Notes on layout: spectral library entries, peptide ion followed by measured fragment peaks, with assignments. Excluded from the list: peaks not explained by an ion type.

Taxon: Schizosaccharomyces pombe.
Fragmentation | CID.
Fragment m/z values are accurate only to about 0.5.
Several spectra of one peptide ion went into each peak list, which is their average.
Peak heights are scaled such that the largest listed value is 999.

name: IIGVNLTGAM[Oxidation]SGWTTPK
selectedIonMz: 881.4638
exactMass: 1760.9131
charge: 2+
data:
  1051.40: 999  # y10
  1152.50: 961  # y11
  1379.60: 451  # y13
  1153.50: 350  # y11 13C
  1052.60: 294  # y10 13C
  923.40: 254  # y8
  776.40: 245  # y7
  1380.50: 237  # y13 13C
  994.50: 228  # y9
  1265.50: 226  # y12
  1518.60: 190  # b15 or y15-NH3
  1417.60: 156  # b14
  759.50: 151  # y15-H2O 2+ or y7-NH3
  693.40: 140  # b7-H2O
  689.40: 137  # y6
  1500.60: 134  # b15-H2O
  1266.50: 114  # y12 13C
  610.30: 112  # b6
  768.60: 111  # b8 or y15 2+
  1316.50: 110  # b13
  345.30: 105  # y3
  822.30: 94  # b9-NH3
  711.50: 88  # b7
  839.30: 87  # b9
Posterior probability: 99%

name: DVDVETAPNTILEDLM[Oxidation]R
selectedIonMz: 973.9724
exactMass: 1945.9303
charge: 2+
data:
  1217.50: 999  # y10
  1218.50: 320  # y10 13C
  730.30: 239  # b7
  712.30: 239  # b7-H2O
  792.40: 228  # y6
  1288.60: 207  # y11
  1389.60: 123  # y12
  550.40: 97  # y4
  1518.60: 79  # y13
  679.50: 77  # y5
  1289.50: 61  # y11 13C
  1390.70: 60  # y12 13C
  659.40: 58  # b6
  731.40: 57  # b7 13C
  867.20: 57  # y15 2+
  1397.70: 56  # b13
  793.40: 42  # y6 13C
  1379.60: 40  # b13-H2O
  1519.60: 40  # y13 13C
  1200.50: 38  # y10-NH3
  1120.40: 38  # y9
  558.30: 35  # b5
  923.40: 33  # b9-H2O
  1250.60: 33  # b12-H2O
  713.40: 33  # b7-H2O 13C
  941.40: 31  # b9
Posterior probability: 99%

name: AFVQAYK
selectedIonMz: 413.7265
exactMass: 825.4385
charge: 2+
data:
  608.40: 999  # y5
  191.10: 254  # a2
  219.10: 241  # b2
  509.20: 220  # y4
  609.30: 113  # y5 13C
  310.30: 74  # y2
  120.10: 73  # immonium F
  381.10: 72  # y3
  680.30: 64  # b6
  318.10: 41  # b3
  517.30: 36  # b5
  147.10: 31  # y1
  510.30: 24  # y4 13C
  755.50: 24  # y6
Posterior probability: 99%

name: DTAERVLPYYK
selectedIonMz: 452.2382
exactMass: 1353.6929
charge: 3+
data:
  570.10: 999  # y9 2+ or y4
  393.40: 144  # b7 2+
  384.40: 125  # b7-H2O 2+
  534.50: 91  # y8 2+
  672.40: 90  # b6
  285.80: 48  # y4 2+
  336.90: 38  # b6 2+
  217.10: 25  # b2
  470.00: 22  # y7 2+
  654.30: 22  # b6-H2O
  673.40: 20  # b6 13C
Posterior probability: 99%

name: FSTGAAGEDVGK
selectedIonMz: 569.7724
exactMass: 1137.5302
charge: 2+
data:
  443.80: 999  # y10-H2O 2+
  675.30: 280  # y7
  604.30: 271  # y6
  904.50: 167  # y10
  803.40: 136  # y9
  530.30: 116  # y5-NH3
  746.40: 115  # y8
  452.70: 96  # y10 2+
  446.20: 79  # b5-H2O
  303.20: 65  # y3
  517.20: 64  # b6-H2O
  535.20: 58  # b6
  836.40: 54  # b9
  693.30: 54  # a8
  935.40: 39  # b10
  676.20: 39  # y7 13C
  464.20: 39  # b5
  418.30: 38  # y4
  605.20: 37  # y6 13C
Posterior probability: 99%